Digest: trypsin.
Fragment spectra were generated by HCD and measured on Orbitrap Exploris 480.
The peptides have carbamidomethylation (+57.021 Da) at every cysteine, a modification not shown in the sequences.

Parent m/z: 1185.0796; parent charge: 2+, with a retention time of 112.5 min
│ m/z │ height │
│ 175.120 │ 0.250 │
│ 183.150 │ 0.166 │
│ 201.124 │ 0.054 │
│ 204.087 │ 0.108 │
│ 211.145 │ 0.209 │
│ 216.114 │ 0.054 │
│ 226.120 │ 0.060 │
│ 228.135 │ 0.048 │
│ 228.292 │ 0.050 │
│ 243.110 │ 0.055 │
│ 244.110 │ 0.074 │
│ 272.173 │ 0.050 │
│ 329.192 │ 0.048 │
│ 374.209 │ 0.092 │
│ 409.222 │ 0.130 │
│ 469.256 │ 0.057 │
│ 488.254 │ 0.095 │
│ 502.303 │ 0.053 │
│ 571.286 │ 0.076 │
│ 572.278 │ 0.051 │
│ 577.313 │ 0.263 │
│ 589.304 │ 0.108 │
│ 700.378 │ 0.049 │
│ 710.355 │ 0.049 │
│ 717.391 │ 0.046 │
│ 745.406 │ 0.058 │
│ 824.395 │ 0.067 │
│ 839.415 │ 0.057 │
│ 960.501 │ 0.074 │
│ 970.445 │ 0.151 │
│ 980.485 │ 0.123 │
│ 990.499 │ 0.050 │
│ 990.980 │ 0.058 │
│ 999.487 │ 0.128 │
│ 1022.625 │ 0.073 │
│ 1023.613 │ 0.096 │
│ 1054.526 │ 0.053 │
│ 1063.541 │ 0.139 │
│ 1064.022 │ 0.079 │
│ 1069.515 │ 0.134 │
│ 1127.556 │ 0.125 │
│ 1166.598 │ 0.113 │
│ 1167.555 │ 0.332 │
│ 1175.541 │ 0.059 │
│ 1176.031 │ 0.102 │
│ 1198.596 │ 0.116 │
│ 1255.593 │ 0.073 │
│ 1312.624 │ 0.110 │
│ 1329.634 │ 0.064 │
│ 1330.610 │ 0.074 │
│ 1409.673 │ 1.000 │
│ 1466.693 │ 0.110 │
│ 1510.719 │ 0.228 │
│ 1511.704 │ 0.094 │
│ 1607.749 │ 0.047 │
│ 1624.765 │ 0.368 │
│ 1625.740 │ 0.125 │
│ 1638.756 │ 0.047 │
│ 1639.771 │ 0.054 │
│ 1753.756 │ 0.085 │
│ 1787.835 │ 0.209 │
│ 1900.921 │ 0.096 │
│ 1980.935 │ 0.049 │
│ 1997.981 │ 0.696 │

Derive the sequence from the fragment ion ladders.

Precursor m/z = 1185.0796, charge = 2+, neutral mass = 2368.145 Da.

y ladder as read from the C-terminus, with water plus a proton (19.018) as the base:
y1 175.120: +156.102 = R
y2 272.173: +97.053 = P
y3 329.192: +57.019 = G
y5 577.313: +248.121 = maybe F + T; order not shown
y7 839.415: +262.102 = maybe D + F; order not shown
y8 970.445: +131.030 = M
y9 1069.515: +99.070 = V
y10 1255.593: +186.078 = W
y11 1312.624: +57.031 = G
y12 1409.673: +97.049 = P
y13 1510.719: +101.046 = T
y14 1624.765: +114.046 = N
y15 1787.835: +163.070 = Y
y16 1900.921: +113.086 = L/I
y17 1997.981: +97.060 = P
From the final y ion to the whole peptide (MH+): 371.17 = a stretch of undetermined residues

b ions: N-terminus first, starting mass one proton (1.007):
b2 244.110: +243.103 = maybe D + K, or D + Q, or E + N, or G + W; order not shown
b4 469.256: +225.146 = maybe K + P; order not shown
b6 745.406: +276.150 = maybe L/I + Y; order not shown
b8 960.501: +215.095 = maybe N + T, or Q + S; order not shown

Given the precursor mass, the b ion at 244.110 and the y ion at 1997.981 break bonds that are 128.07 apart: K

These steps get as far as [gap 243.103]KPLYNTPGWVM[gap 262.102][gap 248.121]GPR, leaving the gaps open. Any L could be I.

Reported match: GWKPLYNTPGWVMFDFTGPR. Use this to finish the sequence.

GW accounts for the 243.103 gap (calc. 243.101).
FD accounts for the 262.102 gap (calc. 262.095).
FT accounts for the 248.121 gap (calc. 248.116).
Whole peptide: calculated 2368.146 Da, measured 2368.145.

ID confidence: high, 99%
Interpreted peaks:
y1: 175.120
y2: 272.173
y3: 329.192
y5: 577.313
y7: 839.415
y8: 970.445
y9: 1069.515
y10: 1255.593
y11: 1312.624
y12: 1409.673
y13: 1510.719
y14: 1624.765
y15: 1787.835
y16: 1900.921
y17: 1997.981
y17^2: 999.487
y18^2: 1063.541
b2: 244.110
b4: 469.256
b6: 745.406
b8: 960.501
y14-NH3: 1607.749
y17-NH3: 1980.935
y17-NH3^2: 990.980
y18-H2O^2: 1054.526
a2: 216.114
int(PL-CO): 183.150
int(PL): 211.145
int(PLY): 374.209
int(PLYN): 488.254
int(KPLY): 502.303
int(PLYNT): 589.304